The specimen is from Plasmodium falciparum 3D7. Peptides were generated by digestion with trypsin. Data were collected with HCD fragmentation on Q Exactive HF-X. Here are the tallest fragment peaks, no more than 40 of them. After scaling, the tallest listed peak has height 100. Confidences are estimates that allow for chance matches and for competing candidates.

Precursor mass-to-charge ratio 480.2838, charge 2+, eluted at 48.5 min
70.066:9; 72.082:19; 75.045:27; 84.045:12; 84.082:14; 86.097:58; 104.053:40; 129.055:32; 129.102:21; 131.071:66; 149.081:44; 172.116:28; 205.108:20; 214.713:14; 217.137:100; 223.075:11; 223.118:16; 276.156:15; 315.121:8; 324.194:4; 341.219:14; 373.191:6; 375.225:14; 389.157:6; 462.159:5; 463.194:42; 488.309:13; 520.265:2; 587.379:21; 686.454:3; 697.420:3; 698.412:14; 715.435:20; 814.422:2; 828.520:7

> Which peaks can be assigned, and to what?
217.137 -> a2, 86.097 -> L/I immonium, 104.053 -> M immonium, 587.379 -> y5, 129.102 -> y1-H2O, 715.435 -> y6, 72.082 -> V immonium, 276.156 -> y2, 84.082 -> K-NH3 immonium, 341.219 -> LQV internal, 375.225 -> y3, 698.412 -> y6-NH3, 488.309 -> y4, 84.045 -> E-H2O immonium, 828.520 -> y7, 373.191 -> b3, 697.420 -> y6-H2O

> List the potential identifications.
MLQVLVEK
Assignment confidence: almost certain, 99%

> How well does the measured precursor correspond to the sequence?
Since the calculated m/z is 480.2833, the error works out to +0.9 ppm.

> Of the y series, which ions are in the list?
y2, y3, y4, y5, y6 and y7.